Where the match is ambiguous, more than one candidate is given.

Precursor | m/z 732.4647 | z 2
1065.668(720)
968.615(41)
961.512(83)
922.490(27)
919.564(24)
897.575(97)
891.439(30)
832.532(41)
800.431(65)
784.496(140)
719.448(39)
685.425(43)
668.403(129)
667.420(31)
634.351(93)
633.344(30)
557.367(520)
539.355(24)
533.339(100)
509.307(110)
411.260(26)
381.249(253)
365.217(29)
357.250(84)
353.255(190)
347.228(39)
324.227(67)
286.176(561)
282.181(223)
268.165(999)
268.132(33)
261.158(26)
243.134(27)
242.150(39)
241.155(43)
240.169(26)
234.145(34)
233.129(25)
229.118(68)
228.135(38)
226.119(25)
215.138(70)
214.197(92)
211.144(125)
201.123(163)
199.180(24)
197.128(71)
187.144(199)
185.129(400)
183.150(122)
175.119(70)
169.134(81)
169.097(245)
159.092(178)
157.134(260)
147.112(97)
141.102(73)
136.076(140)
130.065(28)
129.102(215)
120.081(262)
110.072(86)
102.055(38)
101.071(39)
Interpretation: ALTIPAIVQPLLSK
Reliability: secure, 99%
Competing matches: none
Modified residues: none | Precursor error: +1.7 ppm | Intensity explained: 76% | Bonds covered: 11 of 13 | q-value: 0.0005 | Taxon: Dreissena polymorpha | Precursor neutral mass: 1462.915 Da
Identified fragments: 147.112 y1, 234.145 y2, 347.228 y3, 557.367 y5, 685.425 y6, 784.496 y7, 897.575 y8, 968.615 y9, 1065.668 y10, 533.339 y10 2+, 185.129 b2, 286.176 b3, 129.102 y1-H2O, 539.355 y5-H2O, 667.420 y6-H2O, 668.403 y6-NH3, 268.165 b3-H2O, 381.249 b4-H2O, 157.134 a2, 141.102 PA-CO internal, 169.097 PA internal, 183.150 IP-CO internal, 187.144 LT-CO internal, 197.128 LT-H2O internal, 201.123 LS internal, 211.144 IP internal, 215.138 LT internal, 226.119 QP internal, 228.135 VQ internal, 282.181 IPA internal, 324.227 PLL internal, 411.260 PLLS internal, 509.307 PAIVQ internal, 101.071 Q immonium

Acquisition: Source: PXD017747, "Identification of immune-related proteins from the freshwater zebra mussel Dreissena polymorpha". Sample species: Dreissena polymorpha. Protease used: trypsin. Acquired on Q Exactive HF.